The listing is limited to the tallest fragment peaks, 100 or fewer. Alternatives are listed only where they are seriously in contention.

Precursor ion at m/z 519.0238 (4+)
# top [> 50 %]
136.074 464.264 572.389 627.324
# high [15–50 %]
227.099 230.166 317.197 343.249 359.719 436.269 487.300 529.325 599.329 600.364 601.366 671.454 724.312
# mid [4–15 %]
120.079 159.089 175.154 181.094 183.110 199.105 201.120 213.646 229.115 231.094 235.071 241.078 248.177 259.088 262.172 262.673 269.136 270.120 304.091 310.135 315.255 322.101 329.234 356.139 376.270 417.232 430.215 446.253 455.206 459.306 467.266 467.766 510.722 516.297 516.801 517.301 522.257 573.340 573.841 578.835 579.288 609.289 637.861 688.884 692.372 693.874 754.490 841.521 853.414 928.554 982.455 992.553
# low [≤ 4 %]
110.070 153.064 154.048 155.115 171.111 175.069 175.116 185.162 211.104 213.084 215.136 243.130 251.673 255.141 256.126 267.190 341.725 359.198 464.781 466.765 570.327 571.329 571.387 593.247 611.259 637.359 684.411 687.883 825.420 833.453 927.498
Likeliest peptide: (+229.16)-SFYPEEVSSM(+15.99)VLT(-18.01)K(+229.16)
Conf.: highly likely
Mods: a TMT 6/10/11-plex tag on the N-terminus, oxidation on M10, dehydration on T13 and a TMT 6/10/11-plex tag on K14 | Chemical formula: C89[13C]8H151N17[15N]2O28S | Monoisotopic mass: 2072.0906 Da | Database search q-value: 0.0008 | Protein: Heat shock cognate 71 kDa protein (Hspa8, P63017)
Explained peaks: 120.079 = imm F; 136.074 = imm Y; 175.069 = internal-SS; 199.105 = internal-PE-CO; 201.120 = internal-EV-CO; 211.104 = internal-EV-H2O; 227.099 = internal-PE; 229.115 = internal-EV; 230.166 = cleaved tag; 231.094 = internal-EE-CO; 235.071 = internal-SM(+15.99); 241.078 = internal-EE-H2O; 259.088 = internal-EE; 304.091 = internal-SSM(+15.99)-H2O; 317.197 = b1; 322.101 = internal-SSM(+15.99); 356.139 = internal-PEE; 376.270 = y1; 436.269 = a2; 446.253 = b2-H2O; 455.206 = internal-PEEV; 459.306 = y2; 464.264 = b2; 572.389 = y3; 599.329 = a3; 627.324 = b3; 671.454 = y4; 754.490 = y5-CH4SO; 825.420 = a5; 841.521 = y6-CH4SO; 853.414 = b5; 928.554 = y7-CH4SO; 982.455 = b6; 992.553 = y7

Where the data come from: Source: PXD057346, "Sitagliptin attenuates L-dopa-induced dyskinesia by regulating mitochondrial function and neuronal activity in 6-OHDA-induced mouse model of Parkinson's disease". Origin (species): Mus musculus. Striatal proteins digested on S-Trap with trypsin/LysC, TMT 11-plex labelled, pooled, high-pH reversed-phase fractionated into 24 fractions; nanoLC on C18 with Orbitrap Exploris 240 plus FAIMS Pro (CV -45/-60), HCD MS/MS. Sample details: run type: fraction series; material: striatum; mixed conditions: vehicle + L-dopa and sitagliptin + L-dopa; fraction: fraction 09. Digestion was done with trypsin. Recorded with HCD fragmentation (instrument: Orbitrap Exploris 240).